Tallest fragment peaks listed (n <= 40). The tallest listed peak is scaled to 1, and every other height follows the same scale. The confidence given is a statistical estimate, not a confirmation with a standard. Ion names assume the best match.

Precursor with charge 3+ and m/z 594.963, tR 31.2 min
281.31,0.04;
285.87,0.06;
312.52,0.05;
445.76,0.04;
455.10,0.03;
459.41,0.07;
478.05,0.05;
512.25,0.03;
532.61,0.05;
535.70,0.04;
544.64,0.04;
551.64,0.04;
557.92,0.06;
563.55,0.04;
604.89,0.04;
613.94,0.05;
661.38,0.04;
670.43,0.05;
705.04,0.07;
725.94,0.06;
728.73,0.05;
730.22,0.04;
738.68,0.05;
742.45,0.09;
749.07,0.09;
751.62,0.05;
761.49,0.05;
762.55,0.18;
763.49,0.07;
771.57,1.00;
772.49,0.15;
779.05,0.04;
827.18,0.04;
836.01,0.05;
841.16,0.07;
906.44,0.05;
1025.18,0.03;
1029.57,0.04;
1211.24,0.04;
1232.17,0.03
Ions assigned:
| m/z | ion |
|---|---|
| 445.76 | y7++ |
| 670.43 | y11++ |
| 771.57 | y13++ +SD |
| 725.94 | b12++ |
| 762.55 | y13-H2O++ |
Top candidate: LKSDNYATH(cam)YAESVK, probability 0.85; or something unlisted, probability 0.15
Modified residues: carbamidomethylation on H9
Monoisotopic mass: 1781.8584 Da
Bonds covered: 4 of 14
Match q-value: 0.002
Neutral mass: 1781.867 Da
Order not fixed by the main ion series: L1-K2, S3-D4, N5-T8, H9-E12, S13-K15

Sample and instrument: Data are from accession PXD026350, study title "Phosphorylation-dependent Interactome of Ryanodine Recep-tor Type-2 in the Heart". The sample was taken from Mus musculus. Sample details: material: heart ventricle lysate. Proteolysis: trypsin. Mass spectrometer: LTQ Orbitrap Discovery. Fragmentation method: CID. Low-resolution MS/MS; allow 0.5 m/z on fragment masses.